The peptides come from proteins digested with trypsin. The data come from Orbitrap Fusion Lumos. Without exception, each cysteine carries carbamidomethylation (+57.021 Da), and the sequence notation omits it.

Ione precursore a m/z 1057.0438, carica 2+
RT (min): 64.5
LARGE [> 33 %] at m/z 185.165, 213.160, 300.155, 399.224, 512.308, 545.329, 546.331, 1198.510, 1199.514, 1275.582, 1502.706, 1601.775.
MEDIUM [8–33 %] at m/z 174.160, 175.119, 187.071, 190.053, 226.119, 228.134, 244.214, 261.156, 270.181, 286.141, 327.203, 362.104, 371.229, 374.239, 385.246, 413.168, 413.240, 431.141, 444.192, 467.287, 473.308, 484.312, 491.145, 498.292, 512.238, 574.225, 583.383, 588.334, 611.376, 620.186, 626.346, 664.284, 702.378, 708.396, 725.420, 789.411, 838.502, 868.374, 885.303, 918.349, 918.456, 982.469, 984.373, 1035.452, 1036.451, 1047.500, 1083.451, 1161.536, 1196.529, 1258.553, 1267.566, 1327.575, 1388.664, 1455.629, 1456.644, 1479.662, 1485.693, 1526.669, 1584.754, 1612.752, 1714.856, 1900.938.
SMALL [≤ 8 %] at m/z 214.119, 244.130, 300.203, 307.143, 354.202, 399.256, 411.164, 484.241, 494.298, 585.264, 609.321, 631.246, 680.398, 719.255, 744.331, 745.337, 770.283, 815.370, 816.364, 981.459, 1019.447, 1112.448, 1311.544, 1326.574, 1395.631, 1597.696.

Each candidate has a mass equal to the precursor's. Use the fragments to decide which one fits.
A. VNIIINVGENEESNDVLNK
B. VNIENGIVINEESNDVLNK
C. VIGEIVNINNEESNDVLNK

C, sequence VIGEIVNINNEESNDVLNK.

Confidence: near certain
Marked peaks:
185.165 → a2
187.071 → GE internal
213.160 → b2
214.119 → VN internal
228.134 → NI internal
244.130 → y2-NH3
261.156 → y2
270.181 → b3
300.155 → IGE internal
327.203 → IVN internal
371.229 → a4
374.239 → y3
399.224 → b4
413.240 → IGEI internal
473.308 → y4
484.312 → a5
494.298 → b5-H2O
512.308 → b5
583.383 → a6
588.334 → y5
611.376 → b6
702.378 → y6
708.396 → b7-NH3
725.420 → b7
789.411 → y7
838.502 → b8
918.456 → y8
1047.500 → y9
1161.536 → y10
1258.553 → y11-NH3
1275.582 → y11
1388.664 → y12
1485.693 → y13-NH3
1502.706 → y13
1584.754 → y14-NH3
1601.775 → y14
1714.856 → y15
1900.938 → y17